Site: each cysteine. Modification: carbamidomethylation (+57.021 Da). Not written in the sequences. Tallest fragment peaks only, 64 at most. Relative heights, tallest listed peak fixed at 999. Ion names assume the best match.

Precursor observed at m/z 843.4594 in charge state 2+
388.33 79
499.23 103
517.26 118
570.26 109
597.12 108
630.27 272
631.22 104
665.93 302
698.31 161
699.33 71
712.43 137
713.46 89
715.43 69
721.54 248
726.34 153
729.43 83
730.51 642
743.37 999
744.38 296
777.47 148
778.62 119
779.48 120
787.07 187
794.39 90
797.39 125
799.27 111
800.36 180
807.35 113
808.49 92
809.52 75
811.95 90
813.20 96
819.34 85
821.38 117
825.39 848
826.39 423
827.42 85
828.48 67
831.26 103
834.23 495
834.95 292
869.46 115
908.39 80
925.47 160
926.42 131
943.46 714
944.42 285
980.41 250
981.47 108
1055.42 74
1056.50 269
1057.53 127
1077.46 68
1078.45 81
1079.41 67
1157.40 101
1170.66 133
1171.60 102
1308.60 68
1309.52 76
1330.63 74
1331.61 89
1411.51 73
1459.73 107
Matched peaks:
388.33: y3
517.26: y4
1056.50: y9
1170.66: y10
1330.63: y11
665.93: y11++
1459.73: y12
730.51: y12++
787.07: y13++
630.27: b5
825.39: b7-NH3
715.43: a6
499.23: y4-H2O or b4-NH3
726.34: b6-NH3 or y6-NH3
743.37: y6 or b6
925.47: b8-H2O or y8-H2O
943.46: y8 or b8
834.23: parent-H2O++
631.22: b5 isotope
826.39: b7-NH3 isotope
1057.53: y9 isotope
1171.60: y10 isotope
Candidate peptides:
#1 ILECNLVTPEELKK | almost certain, 99%
Mods: only the fixed ones | Calculated monoisotopic mass: 1684.9070 Da | Precursor error: -1.6 ppm | Matched intensity: 56%

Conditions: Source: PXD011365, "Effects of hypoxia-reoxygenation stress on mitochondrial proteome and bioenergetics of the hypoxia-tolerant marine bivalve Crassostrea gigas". The sample was prepared from Magallana gigas. The sample: material: gill mitochondria; extract: phosphoprotein-enriched mitochondrial proteins. Digestion of the proteins employed trypsin. Fragment tolerance: 0.5 m/z.